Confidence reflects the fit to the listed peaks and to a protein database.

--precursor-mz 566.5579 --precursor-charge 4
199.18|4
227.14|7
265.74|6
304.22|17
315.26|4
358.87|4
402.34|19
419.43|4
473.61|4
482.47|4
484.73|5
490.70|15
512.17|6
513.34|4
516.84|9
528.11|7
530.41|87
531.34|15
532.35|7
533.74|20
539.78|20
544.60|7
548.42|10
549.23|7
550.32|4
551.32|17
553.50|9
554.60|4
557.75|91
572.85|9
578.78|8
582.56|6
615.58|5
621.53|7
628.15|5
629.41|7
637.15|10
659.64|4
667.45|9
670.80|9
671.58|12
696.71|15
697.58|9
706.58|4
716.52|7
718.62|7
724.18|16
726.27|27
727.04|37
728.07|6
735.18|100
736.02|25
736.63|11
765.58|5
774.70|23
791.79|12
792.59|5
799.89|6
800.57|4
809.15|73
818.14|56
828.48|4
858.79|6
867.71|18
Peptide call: KLLVGSDDYGRELTSVQNLR [very strong]
Theoretical neutral mass: 2262.1968 Da
Peaks accounted for: {"y3": 402.34, "y4": 530.41, "y5": 629.41, "y6": 716.52, "y12++": 718.62, "b8": 828.48, "b12++": 667.45, "b13++": 724.18, "b14++": 774.70, "b15++": 818.14, "b16++": 867.71, "b16+++": 578.78, "b15-H2O++": 809.15, "y11++ or y17+++": 637.15, "y4 13C": 531.34}

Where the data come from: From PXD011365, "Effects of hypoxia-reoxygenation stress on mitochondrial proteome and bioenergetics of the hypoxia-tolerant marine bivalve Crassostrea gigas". Material from Magallana gigas was analysed. Sample conditions: material: gill mitochondria. Digestion enzyme: trypsin. Method used for fragmentation: CID. Fragment masses are of low resolution, good to about 0.5 m/z.